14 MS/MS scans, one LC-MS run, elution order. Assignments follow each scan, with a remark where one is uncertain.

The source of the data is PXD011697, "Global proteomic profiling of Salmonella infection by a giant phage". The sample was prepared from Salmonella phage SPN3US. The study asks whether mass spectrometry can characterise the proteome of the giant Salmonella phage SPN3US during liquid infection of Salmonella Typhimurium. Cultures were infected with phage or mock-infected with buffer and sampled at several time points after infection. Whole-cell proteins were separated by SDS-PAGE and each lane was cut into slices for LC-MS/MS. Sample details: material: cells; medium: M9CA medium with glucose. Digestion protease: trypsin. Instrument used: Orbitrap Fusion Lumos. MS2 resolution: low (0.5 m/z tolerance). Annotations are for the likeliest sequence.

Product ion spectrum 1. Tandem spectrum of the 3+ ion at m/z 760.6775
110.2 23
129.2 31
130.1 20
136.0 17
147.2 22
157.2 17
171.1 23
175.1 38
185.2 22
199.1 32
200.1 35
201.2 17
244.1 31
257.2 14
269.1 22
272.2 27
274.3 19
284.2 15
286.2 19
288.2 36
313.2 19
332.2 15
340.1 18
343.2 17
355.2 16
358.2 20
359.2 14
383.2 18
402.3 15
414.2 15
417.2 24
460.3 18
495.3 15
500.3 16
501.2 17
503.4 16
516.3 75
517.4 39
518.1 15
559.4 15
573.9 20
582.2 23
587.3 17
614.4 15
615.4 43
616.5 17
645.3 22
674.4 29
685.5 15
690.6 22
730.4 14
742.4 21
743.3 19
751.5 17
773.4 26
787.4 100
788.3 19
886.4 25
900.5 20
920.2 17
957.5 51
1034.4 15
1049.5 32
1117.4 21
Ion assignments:
175.1: y1 +R
288.2: y2 +I
417.2: y3 +E
516.3: y4 +V
615.4: y5 +V
730.4: y6 +D
787.4: y7 +G
900.5: y8 +I
957.5: y9 +G
1117.4: y10 +C[Carbamidomethyl]
559.4: y10++
269.1: b2 +MH
1034.4: b8
582.2: b9++ +E
340.1: a3
110.2: immonium H
616.5: y5 13C
Likeliest peptide: MHVH[Carbamidomethyl]DENNEC[Carbamidomethyl]GIGDVVEIR - 55% / MH[Carbamidomethyl]VHDENNEC[Carbamidomethyl]GIGDVVEIR - 5% / MHVHDE[Carbamidomethyl]NNEC[Carbamidomethyl]GIGDVVEIR - 5%
Positional isomers that this scan does not fully resolve.

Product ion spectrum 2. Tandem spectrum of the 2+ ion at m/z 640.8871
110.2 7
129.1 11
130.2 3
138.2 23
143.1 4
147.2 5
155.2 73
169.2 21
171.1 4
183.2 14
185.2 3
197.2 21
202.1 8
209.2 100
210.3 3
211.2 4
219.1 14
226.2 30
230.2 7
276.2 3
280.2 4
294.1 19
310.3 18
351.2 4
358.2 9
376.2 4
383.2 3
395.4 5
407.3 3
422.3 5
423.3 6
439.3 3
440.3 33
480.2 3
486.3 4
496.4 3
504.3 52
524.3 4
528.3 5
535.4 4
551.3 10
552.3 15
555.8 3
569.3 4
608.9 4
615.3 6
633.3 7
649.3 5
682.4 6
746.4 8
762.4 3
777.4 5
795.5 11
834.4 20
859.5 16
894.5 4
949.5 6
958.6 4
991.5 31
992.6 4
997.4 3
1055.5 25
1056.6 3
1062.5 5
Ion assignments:
294.1: y2 +M[Oxidation]K
407.3: y3 +I
504.3: y4 +P
633.3: y5 +E
746.4: y6 +L
859.5: y7 +L
958.6: y8 +V
1055.5: y9 +P
528.3: y9++
226.2: b2 +[Delta:H(2)C(2)]-AK
422.3: b4 +PV
535.4: b5 +L
777.4: b7 +LE
129.1: y1-H2O
486.3: y4-H2O
615.3: y5-H2O
209.2: b2-NH3
1056.6: y9 13C
Likeliest peptide: [Delta:H(2)C(2)]-AKPVLLEPIM[Oxidation]K - 75%

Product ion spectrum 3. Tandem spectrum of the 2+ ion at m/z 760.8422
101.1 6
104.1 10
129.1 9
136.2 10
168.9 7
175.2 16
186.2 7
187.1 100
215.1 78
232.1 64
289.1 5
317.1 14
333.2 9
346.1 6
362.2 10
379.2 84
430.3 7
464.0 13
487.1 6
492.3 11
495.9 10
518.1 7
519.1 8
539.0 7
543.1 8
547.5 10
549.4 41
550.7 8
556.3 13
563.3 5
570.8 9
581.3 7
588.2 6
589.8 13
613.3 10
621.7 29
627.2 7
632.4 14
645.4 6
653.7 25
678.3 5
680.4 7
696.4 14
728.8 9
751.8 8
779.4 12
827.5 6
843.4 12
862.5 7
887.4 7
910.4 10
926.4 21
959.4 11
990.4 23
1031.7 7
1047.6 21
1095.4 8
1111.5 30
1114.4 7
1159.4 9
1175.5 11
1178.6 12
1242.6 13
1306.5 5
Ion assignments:
175.2: y1 +R
232.1: y2 +G
379.2: y3 +F
492.3: y4 +I
549.4: y5 +G
680.4: y6 +M
843.4: y7 +M[Dioxidation]
990.4: y8 +M[Oxidation]
495.9: y8++
1175.5: y10 +GQ
588.2: y10++
1306.5: y11 +M
653.7: y11++
215.1: b2 +TL
346.1: b3 +M
678.3: b6 +GQM[Oxidation]
362.2: y3-NH3
187.1: a2
1114.4: a10
751.8: prec-H2O++
104.1: immonium M
Likeliest peptide: TLMGQM[Oxidation]M[Dioxidation]MGIFGR - 80% / TLMGQM[Oxidation]MM[Dioxidation]GIFGR - 5%
Positional isomers that this scan does not fully resolve.

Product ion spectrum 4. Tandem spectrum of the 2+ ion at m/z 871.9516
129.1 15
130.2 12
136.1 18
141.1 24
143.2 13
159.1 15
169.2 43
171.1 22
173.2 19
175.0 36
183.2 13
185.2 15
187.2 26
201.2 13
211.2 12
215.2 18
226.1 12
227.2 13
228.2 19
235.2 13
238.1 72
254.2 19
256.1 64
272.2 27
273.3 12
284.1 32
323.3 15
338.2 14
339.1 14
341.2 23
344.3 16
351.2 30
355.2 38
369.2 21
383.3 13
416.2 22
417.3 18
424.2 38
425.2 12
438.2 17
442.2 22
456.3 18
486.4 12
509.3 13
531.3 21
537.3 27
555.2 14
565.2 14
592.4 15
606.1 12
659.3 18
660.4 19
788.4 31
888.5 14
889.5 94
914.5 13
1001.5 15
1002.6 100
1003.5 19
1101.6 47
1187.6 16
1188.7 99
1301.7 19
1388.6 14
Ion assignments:
175.0: y1 +R
416.2: y3 +LQ
531.3: y4 +D
659.3: y5 +Q
788.4: y6 +Q[Deamidated]
889.5: y7 +T
1002.6: y8 +I
1101.6: y9 +V
1188.7: y10 +S
1301.7: y11 +I
1388.6: y12 +S
187.2: b2 +DA
284.1: b3 +P
355.2: b4 +A
442.2: b5 +S
555.2: b6 +I
169.2: b2-H2O
424.2: b5-H2O
537.3: b6-H2O
159.1: a2
256.1: a3
425.2: b5-H2O 13C
1003.5: y8 13C
Likeliest peptide: DAPASISVITQ[Deamidated]QDLQR - 50% / DAPASISVITQQ[Deamidated]DLQR - 40% / DAPASISVITQQDLQ[Deamidated]R - 5%
Positional isomers that this scan does not fully resolve.

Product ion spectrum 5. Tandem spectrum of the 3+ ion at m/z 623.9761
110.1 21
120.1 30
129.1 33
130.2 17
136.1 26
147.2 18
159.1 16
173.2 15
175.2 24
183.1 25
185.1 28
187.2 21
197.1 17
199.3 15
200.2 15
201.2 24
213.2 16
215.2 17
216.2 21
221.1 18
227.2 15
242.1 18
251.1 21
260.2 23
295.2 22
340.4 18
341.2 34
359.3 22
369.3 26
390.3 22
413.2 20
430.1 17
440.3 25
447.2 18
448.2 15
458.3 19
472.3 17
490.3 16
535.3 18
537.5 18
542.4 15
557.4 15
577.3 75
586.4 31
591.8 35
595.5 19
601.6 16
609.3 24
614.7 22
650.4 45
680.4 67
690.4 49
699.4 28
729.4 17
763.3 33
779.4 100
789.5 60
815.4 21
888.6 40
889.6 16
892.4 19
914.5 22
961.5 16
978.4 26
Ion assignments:
175.2: y1 +R
535.3: y4 +NVM[Oxidation]
650.4: y5 +N[Deamidated]
763.3: y6 +L
251.1: b2 +HL
609.3: b5 +DQD
680.4: b6 +A
779.4: b7 +V
390.3: b7++
892.4: b8 +L
961.5: b9-H2O or y8-NH3
110.1: immonium H
Likeliest peptide: HLDQDAVLSQLN[Deamidated]NVM[Oxidation]R - 90% / HLDQDAVLSQLNN[Deamidated]VM[Oxidation]R - 5%
Positional isomers that this scan does not fully resolve.
PTMs: deamidation on N12 and oxidation on M15
Mass error: +0.8 ppm
Residues the ladder does not order: H1-L2, D3-D5, S9-Q10, N13-M15

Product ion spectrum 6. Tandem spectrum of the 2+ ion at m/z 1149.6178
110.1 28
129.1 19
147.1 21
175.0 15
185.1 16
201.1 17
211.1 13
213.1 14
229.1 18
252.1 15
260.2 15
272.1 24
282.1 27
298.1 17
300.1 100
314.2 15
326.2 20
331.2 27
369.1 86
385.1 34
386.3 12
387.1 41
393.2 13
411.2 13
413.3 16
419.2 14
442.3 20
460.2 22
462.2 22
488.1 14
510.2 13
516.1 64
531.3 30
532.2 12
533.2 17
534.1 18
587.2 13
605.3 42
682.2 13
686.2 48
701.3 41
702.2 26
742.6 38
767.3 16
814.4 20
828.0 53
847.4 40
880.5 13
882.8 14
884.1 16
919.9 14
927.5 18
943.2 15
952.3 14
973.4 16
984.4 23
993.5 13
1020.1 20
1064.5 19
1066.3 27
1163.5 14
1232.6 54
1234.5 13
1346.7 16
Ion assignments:
147.1: y1 +K
260.2: y2 +L
331.2: y3 +A
460.2: y4 +E
531.3: y5 +A
701.3: y7 +GI
814.4: y8 +I
927.5: y9 +L
1064.5: y10 +H
1232.6: y12 +PA
1346.7: y13 +N
742.6: y14++ +H
847.4: y16++ +PL
229.1: b2 +[Delta:H(2)C(2)]-DS
300.1: b3 +A
387.1: b4 +S
534.1: b5 +F
605.3: b6 +A
702.2: b7 +P
952.3: b9 +LH
1066.3: b10 +N
1163.5: b11 +P
1234.5: b12 +A
828.0: b16++
919.9: b18++ +IA
1020.1: b20++ +EA
129.1: y1-H2O
442.3: y4-H2O
211.1: b2-H2O
282.1: b3-H2O
369.1: b4-H2O
516.1: b5-H2O
587.2: b6-H2O
201.1: a2
272.1: a3
110.1: immonium H
532.2: y5 13C
Likeliest peptide: [Delta:H(2)C(2)]-DSASFAPLHNPAHLIGIAEALK - 90%
PTMs: an acetaldehyde adduct on the N-terminus
Mass error: +1.8 ppm
Residues the ladder does not order: D1-S2

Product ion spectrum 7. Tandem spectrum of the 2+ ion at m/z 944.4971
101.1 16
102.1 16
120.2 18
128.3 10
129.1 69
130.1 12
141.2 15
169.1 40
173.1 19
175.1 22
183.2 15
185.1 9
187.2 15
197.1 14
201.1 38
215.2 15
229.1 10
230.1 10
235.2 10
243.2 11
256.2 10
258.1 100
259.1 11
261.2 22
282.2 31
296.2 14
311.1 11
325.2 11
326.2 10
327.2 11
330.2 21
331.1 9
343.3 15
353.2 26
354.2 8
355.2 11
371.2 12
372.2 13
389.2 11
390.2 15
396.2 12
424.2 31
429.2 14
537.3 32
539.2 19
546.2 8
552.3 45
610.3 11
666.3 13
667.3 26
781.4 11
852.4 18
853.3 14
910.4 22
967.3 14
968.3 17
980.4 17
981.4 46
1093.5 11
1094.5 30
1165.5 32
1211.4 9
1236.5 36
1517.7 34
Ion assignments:
175.1: y1 +R
389.2: y3 +TI
552.3: y4 +Y
667.3: y5 +D
781.4: y6 +N
910.4: y7 +Q[Deamidated]
981.4: y8 +A
1094.5: y9 +L
1165.5: y10 +A
1236.5: y11 +A
1517.7: y14 +PAL
129.1: b2 +GA
258.1: b3 +E
371.2: b4 +I
539.2: b6 +PA
372.2: y3-NH3
353.2: b4-H2O
101.1: a2
230.1: a3
343.3: a4
354.2: b4-H2O 13C
Likeliest peptide: GAEIPALAALAQ[Deamidated]NDYTIR - 85% / GAEIPALAALAQN[Deamidated]DYTIR - 15%
Positional isomers that this scan does not fully resolve.
PTMs: deamidation on Q12
Mass error: +3.1 ppm
Residues the ladder does not order: G1-A2, P5-A6, T16-I17

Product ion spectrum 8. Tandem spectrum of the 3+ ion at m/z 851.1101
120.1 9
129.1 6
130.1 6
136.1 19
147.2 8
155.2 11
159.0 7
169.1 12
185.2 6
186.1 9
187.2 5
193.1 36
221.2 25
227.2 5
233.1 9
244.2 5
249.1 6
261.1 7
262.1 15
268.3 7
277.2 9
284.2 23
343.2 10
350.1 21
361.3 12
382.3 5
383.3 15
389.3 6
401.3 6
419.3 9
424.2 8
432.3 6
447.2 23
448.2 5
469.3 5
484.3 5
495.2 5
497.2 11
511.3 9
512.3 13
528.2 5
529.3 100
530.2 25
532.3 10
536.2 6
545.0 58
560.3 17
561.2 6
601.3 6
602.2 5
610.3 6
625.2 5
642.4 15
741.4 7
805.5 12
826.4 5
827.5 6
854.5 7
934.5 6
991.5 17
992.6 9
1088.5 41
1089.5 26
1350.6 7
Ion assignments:
147.2: y1 +K
262.1: y2 +D
361.3: y3 +V
432.3: y4 +A
529.3: y5 +P
642.4: y6 +I
805.5: y7 +Y
934.5: y8 +E
991.5: y9 +G
1088.5: y10 +P
545.0: y10++
601.3: y11++ +I
221.2: b2 +GY
350.1: b3 +E
497.2: b4 +F
610.3: b5 +I
1350.6: b12
129.1: y1-H2O
130.1: y1-NH3
244.2: y2-H2O
343.2: y3-H2O
511.3: y5-H2O
512.3: y5-NH3
193.1: a2
120.1: immonium F
136.1: immonium Y
530.2: y5 13C
992.6: y9 13C
1089.5: y10 13C
Likeliest peptide: GYEFINDIK[Carbamidomethyl]GGVIPGEYIPAVDK - 70%

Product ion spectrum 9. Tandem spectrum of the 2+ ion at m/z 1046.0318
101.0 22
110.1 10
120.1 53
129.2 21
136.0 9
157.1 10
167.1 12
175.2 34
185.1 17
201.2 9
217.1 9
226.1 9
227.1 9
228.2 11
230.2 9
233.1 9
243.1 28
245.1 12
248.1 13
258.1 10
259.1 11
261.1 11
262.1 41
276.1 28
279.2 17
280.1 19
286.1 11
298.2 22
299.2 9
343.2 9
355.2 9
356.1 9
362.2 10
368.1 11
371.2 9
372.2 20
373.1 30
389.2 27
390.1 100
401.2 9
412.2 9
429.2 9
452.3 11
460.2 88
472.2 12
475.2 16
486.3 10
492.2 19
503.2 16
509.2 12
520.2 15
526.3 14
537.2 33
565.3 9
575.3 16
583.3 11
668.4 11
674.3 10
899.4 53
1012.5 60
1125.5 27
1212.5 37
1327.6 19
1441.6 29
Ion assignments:
175.2: y1 +R
276.1: y2 +T
389.2: y3 +L
460.2: y4 +A
575.3: y5 +D
674.3: y6 +V
899.4: y9 +D[Dehydrated]GA
1012.5: y10 +L
1125.5: y11 +L
1212.5: y12 +S
1327.6: y13 +D
1441.6: y14 +N
262.1: b2 +FN
390.1: b3 +Q
537.2: b4 +F
157.1: y1-H2O
258.1: y2-H2O
259.1: y2-NH3
371.2: y3-H2O
245.1: b2-NH3
373.1: b3-NH3
520.2: b4-NH3
362.2: a3
509.2: a4
372.2: b3-H2O or y3-NH3
Likeliest peptide: FNQFINDSLLD[Dehydrated]GAVDALTR - 75%

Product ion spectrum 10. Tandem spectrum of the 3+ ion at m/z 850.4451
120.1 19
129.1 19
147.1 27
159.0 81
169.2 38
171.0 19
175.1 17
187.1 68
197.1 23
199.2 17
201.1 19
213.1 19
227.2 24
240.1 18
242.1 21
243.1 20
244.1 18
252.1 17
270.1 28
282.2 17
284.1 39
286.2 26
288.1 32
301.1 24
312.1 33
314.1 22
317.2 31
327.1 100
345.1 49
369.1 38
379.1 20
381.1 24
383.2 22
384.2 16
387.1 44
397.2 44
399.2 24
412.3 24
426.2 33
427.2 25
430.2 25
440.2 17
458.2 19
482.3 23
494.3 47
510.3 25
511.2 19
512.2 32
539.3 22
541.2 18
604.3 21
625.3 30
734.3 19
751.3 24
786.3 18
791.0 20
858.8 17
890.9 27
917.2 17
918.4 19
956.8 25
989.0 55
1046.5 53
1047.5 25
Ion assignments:
147.1: y1 +K
317.2: y3 +AV
252.1: y5++ +AD
604.3: y6 +T
751.3: y7 +M[Oxidation]
791.0: y14++
989.0: y18++
1046.5: y19++ +D
187.1: b2 +DA
288.1: b3 +T
345.1: b4 +G
458.2: b5 +I
129.1: y1-H2O
270.1: b3-H2O
327.1: b4-H2O
440.2: b5-H2O
159.0: a2
430.2: a5
734.3: y13++ or y7-NH3
890.9: y16++ or b17-H2O++
120.1: immonium F
Likeliest peptide: DATGIDPVSLIAFDK[Carbamidomethyl]VVM[Oxidation]TADAVK - 70% / DATGIDPVSLIAFD[Carbamidomethyl]KVVM[Oxidation]TADAVK - 5%
Positional isomers that this scan does not fully resolve.

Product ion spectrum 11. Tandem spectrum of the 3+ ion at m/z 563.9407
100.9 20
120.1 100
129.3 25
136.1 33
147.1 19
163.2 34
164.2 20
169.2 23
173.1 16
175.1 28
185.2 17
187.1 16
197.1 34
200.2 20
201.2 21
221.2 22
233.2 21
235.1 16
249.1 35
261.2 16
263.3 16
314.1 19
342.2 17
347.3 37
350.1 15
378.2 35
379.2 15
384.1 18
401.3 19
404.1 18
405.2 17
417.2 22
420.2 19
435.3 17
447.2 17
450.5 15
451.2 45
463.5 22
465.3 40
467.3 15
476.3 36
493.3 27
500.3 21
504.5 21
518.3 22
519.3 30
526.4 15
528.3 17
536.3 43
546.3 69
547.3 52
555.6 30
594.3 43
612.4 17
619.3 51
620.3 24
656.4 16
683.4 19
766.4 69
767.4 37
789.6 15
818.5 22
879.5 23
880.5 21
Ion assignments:
147.1: y1 +K
347.3: y3 +SL
476.3: y4 +E
619.3: y5 +E[Methyl]
766.4: y6 +F
879.5: y7 +L
504.5: y8++ +Q
249.1: b2 +M[Oxidation]T
378.2: b3 +E
465.3: b4 +S
612.4: b5 +F
683.4: b6 +A
536.3: b9++ +QLF
447.2: b4-H2O
221.2: a2
350.1: a3
120.1: immonium F
620.3: y5 13C
767.4: y6 13C
Likeliest peptide: M[Oxidation]TESFAQLFE[Methyl]ESLK - 85%
PTMs: oxidation on M1 and methylation on E10
Mass error: +2.1 ppm
Residues the ladder does not order: M1-T2, S12-L13

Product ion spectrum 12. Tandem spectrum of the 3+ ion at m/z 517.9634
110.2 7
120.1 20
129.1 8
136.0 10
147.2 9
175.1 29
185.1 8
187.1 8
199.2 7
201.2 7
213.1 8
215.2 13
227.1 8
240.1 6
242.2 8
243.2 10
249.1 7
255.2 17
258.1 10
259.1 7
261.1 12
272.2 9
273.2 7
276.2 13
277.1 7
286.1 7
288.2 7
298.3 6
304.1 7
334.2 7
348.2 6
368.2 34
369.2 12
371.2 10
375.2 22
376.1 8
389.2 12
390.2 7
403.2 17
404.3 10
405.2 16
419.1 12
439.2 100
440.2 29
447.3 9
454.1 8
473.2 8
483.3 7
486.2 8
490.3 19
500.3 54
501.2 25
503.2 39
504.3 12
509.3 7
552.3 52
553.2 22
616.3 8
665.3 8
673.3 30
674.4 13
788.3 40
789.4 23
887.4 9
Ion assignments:
175.1: y1 +R
304.1: y2 +E
375.2: y3 +A
503.2: y4 +Q
616.3: y5 +L
673.3: y6 +G
788.3: y7 +D
887.4: y8 +V
255.2: b2 +[Delta:H(2)C(2)]-LD
368.2: b3 +L
439.2: b4 +A
552.3: b5 +L
665.3: b6 +L
286.1: y2-H2O
486.2: y4-NH3
227.1: a2
369.2: b3 13C
504.3: y4 13C
553.2: b5 13C
674.4: y6 13C
789.4: y7 13C
Likeliest peptide: [Delta:H(2)C(2)]-LDLALLVDGLQAER - 90%
PTMs: an acetaldehyde adduct on the N-terminus
Mass error: +1.0 ppm
Residues the ladder does not order: L1-D2

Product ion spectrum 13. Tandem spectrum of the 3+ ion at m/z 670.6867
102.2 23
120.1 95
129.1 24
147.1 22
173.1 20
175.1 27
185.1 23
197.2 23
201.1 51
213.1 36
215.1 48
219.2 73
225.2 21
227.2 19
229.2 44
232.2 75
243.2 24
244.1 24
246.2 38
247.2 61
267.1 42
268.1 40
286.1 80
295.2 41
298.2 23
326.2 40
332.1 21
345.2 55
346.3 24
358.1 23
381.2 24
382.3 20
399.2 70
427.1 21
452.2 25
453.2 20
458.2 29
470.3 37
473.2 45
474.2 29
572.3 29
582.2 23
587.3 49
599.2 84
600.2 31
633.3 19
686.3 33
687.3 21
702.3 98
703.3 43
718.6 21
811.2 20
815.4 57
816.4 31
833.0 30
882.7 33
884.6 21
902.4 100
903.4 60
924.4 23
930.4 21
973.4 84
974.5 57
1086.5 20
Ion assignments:
175.1: y1 +R
232.2: y2 +G
345.2: y3 +I
173.1: y3++
458.2: y4 +L
587.3: y5 +E
702.3: y6 +D
815.4: y7 +L
902.4: y8 +S
973.4: y9 +A
1086.5: y10 +L
286.1: b2 +[Acetyl]-EN
399.2: b3 +I
470.3: b4 +A
599.2: b5 +E
811.2: b7 +PD
924.4: b8 +I
381.2: b3-H2O
452.2: b4-H2O
582.2: b5-NH3
600.2: b5 13C
703.3: y6 13C
816.4: y7 13C
903.4: y8 13C
974.5: y9 13C
Likeliest peptide: [Acetyl]-ENIAEPDILASLDELIGR - 85%
PTMs: acetylation on the N-terminus
Mass error: +3.3 ppm
Residues the ladder does not order: E1-N2, P6-D7

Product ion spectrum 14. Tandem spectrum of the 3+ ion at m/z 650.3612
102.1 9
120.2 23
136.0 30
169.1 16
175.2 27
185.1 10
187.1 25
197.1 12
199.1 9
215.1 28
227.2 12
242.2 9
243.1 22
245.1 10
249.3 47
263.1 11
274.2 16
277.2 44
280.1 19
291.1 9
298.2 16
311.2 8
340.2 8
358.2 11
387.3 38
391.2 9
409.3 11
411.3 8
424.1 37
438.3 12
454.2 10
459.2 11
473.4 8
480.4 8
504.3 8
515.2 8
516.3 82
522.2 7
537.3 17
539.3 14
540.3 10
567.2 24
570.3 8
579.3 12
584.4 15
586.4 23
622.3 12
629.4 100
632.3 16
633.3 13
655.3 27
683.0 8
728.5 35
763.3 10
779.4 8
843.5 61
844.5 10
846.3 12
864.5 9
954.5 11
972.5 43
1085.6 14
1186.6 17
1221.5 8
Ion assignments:
175.2: y1 +R
274.2: y2 +V
387.3: y3 +I
516.3: y4 +E
629.4: y5 +L
728.5: y6 +V
843.5: y7 +D
972.5: y8 +E
1085.6: y9 +L
1186.6: y10 +T
277.2: b2 +LY
424.1: b3 +F
567.2: b4 +E[Methyl]
763.3: b6 +PV
864.5: b7 +T
1221.5: b10 +LED
954.5: y8-H2O
683.0: y12-H2O++
480.4: b8-H2O++
249.3: a2
120.2: immonium F
136.0: immonium Y
844.5: y7 13C
Likeliest peptide: LYFE[Methyl]PVTLEDVLEIVR - 85%
PTMs: methylation on E4
Mass error: +3.1 ppm
Residues the ladder does not order: L1-Y2, P5-V6